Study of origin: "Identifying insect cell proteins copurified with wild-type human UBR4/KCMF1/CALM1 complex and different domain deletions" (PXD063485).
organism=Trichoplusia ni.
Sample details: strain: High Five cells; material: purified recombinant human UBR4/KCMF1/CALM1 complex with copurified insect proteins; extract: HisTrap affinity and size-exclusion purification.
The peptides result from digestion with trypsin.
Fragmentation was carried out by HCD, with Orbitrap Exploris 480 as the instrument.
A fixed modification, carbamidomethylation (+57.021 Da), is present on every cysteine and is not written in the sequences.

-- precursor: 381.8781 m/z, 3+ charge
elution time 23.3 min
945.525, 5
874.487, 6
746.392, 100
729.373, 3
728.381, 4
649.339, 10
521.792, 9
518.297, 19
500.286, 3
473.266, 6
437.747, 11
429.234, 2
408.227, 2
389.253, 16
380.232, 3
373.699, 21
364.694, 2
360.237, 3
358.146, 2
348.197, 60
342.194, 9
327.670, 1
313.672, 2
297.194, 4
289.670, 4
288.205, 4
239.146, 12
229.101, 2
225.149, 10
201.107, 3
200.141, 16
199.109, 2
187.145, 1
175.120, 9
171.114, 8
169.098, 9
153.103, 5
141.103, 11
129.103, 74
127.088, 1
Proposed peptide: TPAKPMETLR [99%]
Monoisotopic mass: 1142.6118 Da
Intensity explained: 76%
Cleavages seen: 9 of 9
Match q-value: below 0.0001
Organism: Trichoplusia ni
Neutral mass: 1142.612 Da
Order taken from the database: none
What each peak is:
746.392  y6
348.197  y9³⁺
373.699  y6²⁺
518.297  y4
389.253  y3
200.141  internal AK
239.146  b5-H2O²⁺
437.747  y7²⁺
141.103  internal PA-CO
649.339  y5
175.120  y1
521.792  y9²⁺
169.098  internal PA
171.114  a2
874.487  y7
473.266  y8²⁺
945.525  y8
297.194  internal PAK
288.205  y2
728.381  y6-H2O
201.107  internal PM-CO
500.286  y4-H2O
380.232  b4-H2O
199.109  b2
364.694  y6-H2O²⁺
429.234  y7-NH3²⁺
229.101  internal PM
358.146  internal PME
313.672  b6²⁺